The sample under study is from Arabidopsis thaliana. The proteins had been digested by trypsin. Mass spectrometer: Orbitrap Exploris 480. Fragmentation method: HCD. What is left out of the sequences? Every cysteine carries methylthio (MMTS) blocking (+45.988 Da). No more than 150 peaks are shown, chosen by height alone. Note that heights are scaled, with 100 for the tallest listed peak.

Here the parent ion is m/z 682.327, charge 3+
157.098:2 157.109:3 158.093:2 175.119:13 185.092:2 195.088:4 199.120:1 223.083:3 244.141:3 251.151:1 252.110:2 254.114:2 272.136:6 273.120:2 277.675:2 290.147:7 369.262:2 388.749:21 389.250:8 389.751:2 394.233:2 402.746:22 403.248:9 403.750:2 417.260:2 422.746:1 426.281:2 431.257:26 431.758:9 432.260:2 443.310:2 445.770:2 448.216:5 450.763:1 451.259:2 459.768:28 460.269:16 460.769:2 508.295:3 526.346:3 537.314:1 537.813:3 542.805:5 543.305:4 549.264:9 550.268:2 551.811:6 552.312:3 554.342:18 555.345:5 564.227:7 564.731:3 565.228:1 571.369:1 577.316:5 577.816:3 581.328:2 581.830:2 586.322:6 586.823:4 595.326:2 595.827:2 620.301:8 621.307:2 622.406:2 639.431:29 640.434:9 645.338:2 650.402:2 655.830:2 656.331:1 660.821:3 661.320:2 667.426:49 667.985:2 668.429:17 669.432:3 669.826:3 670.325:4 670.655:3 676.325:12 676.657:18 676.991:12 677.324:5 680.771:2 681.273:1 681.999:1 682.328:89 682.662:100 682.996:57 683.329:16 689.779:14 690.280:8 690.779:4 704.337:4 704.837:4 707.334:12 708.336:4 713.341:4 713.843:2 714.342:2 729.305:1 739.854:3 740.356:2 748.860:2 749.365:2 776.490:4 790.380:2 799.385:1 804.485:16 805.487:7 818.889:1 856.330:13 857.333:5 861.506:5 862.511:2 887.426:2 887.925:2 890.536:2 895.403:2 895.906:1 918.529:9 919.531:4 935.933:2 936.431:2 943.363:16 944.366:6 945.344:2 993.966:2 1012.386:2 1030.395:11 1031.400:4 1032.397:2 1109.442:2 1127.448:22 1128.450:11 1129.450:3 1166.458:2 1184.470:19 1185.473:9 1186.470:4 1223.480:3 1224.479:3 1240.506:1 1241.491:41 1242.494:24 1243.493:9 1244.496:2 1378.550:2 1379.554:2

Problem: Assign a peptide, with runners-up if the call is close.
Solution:
- RVLGQLHGGPSSCSATGTN[+0.9840]R 0.99

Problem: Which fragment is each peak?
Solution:
  157.098 internal PS-CO
  157.109 y1-H2O
  158.093 y1-NH3
  175.119 y1
  185.092 internal PS
  195.088 internal HG
  251.151 internal LH
  252.110 internal HGG
  272.136 y2-H2O
  273.120 y2-NH3
  277.675 b5++
  290.147 y2
  369.262 b3
  394.233 b7-NH3++
  402.746 b7++
  403.248 b7++ M+1
  403.750 b7++ M+2
  422.746 b8-NH3++
  426.281 b4
  431.257 b8++
  431.758 b8++ M+1
  432.260 b8++ M+2
  448.216 y4
  450.763 b9-H2O++
  451.259 b9-NH3++
  459.768 b9++
  460.269 b9++ M+1
  460.769 b9++ M+2
  508.295 b10++
  526.346 a5
  537.314 b5-NH3
  542.805 b11-H2O++
  543.305 b11-H2O++ M+1
  549.264 y5
  550.268 y5 M+1
  551.811 b11++
  552.312 b11++ M+1
  554.342 b5
  555.345 b5 M+1
  564.227 y11++
  564.731 y11++ M+1
  565.228 y11++ M+2
  586.322 b12-H2O++
  586.823 b12-H2O++ M+1
  595.326 b12++
  595.827 b12++ M+1
  620.301 y6
  621.307 y6 M+1
  639.431 a6
  640.434 a6 M+1
  650.402 b6-NH3
  660.821 b13-H2O++
  661.320 b13-H2O++ M+1
  667.426 b6
  668.429 b6 M+1
  669.432 b6 M+2
  669.826 b13++
  670.325 b13++ M+1
  676.325 parent-H2O+++
  676.657 parent-NH3+++
  676.991 parent-NH3+++ M+1
  677.324 parent-NH3+++ M+2
  682.328 parent+++
  682.662 parent+++ M+1
  682.996 parent+++ M+2
  683.329 parent+++ M+3
  689.779 y14++
  690.280 y14++ M+1
  690.779 y14++ M+2
  704.337 b14-H2O++
  704.837 b14-H2O++ M+1
  707.334 y7
  708.336 y7 M+1
  713.341 b14++
  713.843 b14++ M+1
  714.342 b14++ M+2
  739.854 b15-H2O++
  740.356 b15-H2O++ M+1
  748.860 b15++
  749.365 b15++ M+1
  776.490 a7
  790.380 b16-H2O++
  799.385 b16++
  804.485 b7
  805.487 b7 M+1
  818.889 b17-H2O++
  856.330 y8
  857.333 y8 M+1
  861.506 b8
  862.511 b8 M+1
  890.536 a9
  895.403 y18++
  895.906 y18++ M+1
  918.529 b9
  919.531 b9 M+1
  935.933 b19++
  936.431 b19++ M+1
  943.363 y9
  944.366 y9 M+1
  1012.386 y10-H2O
  1030.395 y10
  1031.400 y10 M+1
  1032.397 y10 M+2
  1109.442 y11-H2O
  1127.448 y11
  1128.450 y11 M+1
  1129.450 y11 M+2
  1166.458 y12-H2O
  1184.470 y12
  1185.473 y12 M+1
  1186.470 y12 M+2
  1223.480 y13-H2O
  1224.479 y13-H2O M+1
  1241.491 y13
  1242.494 y13 M+1
  1243.493 y13 M+2
  1244.496 y13 M+3
  1378.550 y14
  1379.554 y14 M+1

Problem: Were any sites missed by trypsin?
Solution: Missed cleavage count: 1; located after R1.

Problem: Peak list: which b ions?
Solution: b3, b4, b5, b6, b7, b8, b9, b10, b11, b12, b13, b14, b15, b16 and b19.

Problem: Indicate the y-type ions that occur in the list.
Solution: y1, y2, y4, y5, y6, y7, y8, y9, y10, y11, y12, y13, y14 and y18.

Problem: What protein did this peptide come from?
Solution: Protease 1 (P15636, Achromobacter lyticus), residues 409 to 428.